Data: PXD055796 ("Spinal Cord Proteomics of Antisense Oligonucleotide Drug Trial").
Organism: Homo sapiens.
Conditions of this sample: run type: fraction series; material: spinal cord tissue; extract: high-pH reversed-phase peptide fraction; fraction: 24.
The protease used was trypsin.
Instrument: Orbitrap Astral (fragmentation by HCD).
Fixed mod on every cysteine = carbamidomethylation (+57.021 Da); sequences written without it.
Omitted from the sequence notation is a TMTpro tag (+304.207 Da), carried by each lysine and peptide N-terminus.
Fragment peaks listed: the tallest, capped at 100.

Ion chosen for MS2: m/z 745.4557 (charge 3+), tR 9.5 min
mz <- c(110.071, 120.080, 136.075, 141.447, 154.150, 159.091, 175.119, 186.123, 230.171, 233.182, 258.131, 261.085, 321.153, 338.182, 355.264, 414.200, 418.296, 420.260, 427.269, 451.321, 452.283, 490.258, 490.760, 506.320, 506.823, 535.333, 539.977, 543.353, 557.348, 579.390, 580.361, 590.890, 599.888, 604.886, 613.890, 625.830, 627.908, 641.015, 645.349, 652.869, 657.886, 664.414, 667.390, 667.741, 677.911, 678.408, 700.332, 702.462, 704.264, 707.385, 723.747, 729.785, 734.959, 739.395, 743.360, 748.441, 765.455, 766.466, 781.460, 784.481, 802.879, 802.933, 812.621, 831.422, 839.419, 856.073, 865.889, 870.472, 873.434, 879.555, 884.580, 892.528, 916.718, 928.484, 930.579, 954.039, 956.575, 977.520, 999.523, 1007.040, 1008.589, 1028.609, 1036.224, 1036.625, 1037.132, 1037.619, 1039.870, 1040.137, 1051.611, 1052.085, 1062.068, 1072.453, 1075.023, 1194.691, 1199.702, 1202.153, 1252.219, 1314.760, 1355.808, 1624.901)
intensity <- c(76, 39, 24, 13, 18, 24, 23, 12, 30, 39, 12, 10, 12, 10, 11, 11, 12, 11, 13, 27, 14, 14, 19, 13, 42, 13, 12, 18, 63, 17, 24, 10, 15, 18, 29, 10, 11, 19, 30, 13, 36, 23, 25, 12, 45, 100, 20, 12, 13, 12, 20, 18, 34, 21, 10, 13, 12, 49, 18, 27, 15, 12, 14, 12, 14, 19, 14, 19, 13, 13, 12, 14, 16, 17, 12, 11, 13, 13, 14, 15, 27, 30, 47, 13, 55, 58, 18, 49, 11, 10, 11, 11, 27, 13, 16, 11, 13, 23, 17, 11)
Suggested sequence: KFGATLEIVTDK, almost certain, 99%
PTMs: only the fixed ones; Calculated monoisotopic mass: 2233.3504 Da; Precursor error: -2.3 ppm; Matched intensity: 26%; Backbone bonds with an ion: 8 of 11; Protein: Eukaryotic peptide chain release factor subunit 1 (ETF1, P62495); Protein positions: 384-395; Taxon: Homo sapiens; Neutral mass: 2233.345 Da; Order not shown by the fragments: K1-F2, G3-A4, T10-D11
Annotated peaks:
F immonium	120.080
y1	451.321
b4 2+	506.823
b5 2+	557.348
b6-H2O 2+	604.886
b6 2+	613.890
y3	667.390
b7 2+	678.408
b8 2+	734.959
y4-H2O	748.441
y4	766.466
b9 2+	784.481
y5	879.555
b2	884.580
b11 2+	892.528
y6	1008.589
b7	1355.808